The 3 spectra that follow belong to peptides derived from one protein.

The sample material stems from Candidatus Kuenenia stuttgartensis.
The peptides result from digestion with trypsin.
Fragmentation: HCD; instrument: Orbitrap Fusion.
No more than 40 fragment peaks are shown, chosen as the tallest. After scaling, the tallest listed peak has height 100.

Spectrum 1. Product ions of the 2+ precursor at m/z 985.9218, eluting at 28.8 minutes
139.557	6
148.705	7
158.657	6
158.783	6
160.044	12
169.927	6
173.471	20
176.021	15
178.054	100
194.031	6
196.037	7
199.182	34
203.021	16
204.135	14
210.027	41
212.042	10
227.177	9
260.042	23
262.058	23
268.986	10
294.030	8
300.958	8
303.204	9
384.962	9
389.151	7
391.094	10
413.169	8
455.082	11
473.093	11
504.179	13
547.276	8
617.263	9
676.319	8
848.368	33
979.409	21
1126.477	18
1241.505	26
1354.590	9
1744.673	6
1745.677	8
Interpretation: IIDDC(cam)LDFMGDEDEVGK
Estimated probability: 99%
Marked peaks:
199.182	a2
204.135	y2
227.177	b2
303.204	y3
389.151	DC(cam)L internal
391.094	DDC(cam) internal
504.179	IDDC(cam) internal
547.276	y5
617.263	b5
676.319	y6
848.368	y8
979.409	y9
1126.477	y10
1241.505	y11
1354.590	y12
1744.673	y15
1745.677	y15 isotope

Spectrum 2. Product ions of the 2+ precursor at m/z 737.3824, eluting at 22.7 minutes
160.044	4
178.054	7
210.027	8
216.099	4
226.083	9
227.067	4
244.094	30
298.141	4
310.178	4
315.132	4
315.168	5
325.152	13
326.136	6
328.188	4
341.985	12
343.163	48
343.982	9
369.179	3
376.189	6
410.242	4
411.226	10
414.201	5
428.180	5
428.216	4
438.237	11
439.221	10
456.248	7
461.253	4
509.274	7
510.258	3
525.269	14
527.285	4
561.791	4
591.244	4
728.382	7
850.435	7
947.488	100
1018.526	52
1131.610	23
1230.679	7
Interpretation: QDVIAPLPDSQYK
Estimated probability: 99%
Marked peaks:
216.099	a2
226.083	b2-H2O
227.067	b2-NH3
244.094	b2
310.178	y2
315.168	a3
325.152	b3-H2O
326.136	b3-NH3
328.188	DVI internal
343.163	b3
369.179	y6++
428.180	PDSQ internal
438.237	y3
439.221	b4-NH3
456.248	b4
509.274	b5-H2O
510.258	b5-NH3
525.269	y4
527.285	b5
591.244	PDSQY internal
728.382	p-H2O++
850.435	y7
947.488	y8
1018.526	y9
1131.610	y10
1230.679	y11

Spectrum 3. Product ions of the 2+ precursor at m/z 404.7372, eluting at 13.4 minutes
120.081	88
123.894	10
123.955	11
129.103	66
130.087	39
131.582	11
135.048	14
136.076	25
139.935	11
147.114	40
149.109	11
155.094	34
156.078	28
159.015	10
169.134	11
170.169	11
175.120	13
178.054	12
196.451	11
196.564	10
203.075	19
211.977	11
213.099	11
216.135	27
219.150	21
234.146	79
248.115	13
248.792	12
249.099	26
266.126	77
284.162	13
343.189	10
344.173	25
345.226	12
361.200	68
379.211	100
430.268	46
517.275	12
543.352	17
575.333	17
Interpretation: HQLPVSK
Estimated probability: 90%
Marked peaks:
129.103	y1-H2O
130.087	y1-NH3
147.114	y1
216.135	y2-H2O
234.146	y2
248.115	b2-H2O
249.099	b2-NH3
266.126	b2
284.162	PVS internal
361.200	b3-H2O
379.211	b3
430.268	y4
543.352	y5
575.333	b5

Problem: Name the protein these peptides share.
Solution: Putative octaprenyl diphosphate synthase (IspB, Q1Q7B3, Kuenenia stuttgartiensis).

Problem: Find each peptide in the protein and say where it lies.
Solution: IIDDCLDFMGDEDEVGK (209-225), HQLPVSK (245-251), QDVIAPLPDSQYK (296-308).

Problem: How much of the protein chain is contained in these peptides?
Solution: Of 323 residues, they cover 37 (11%).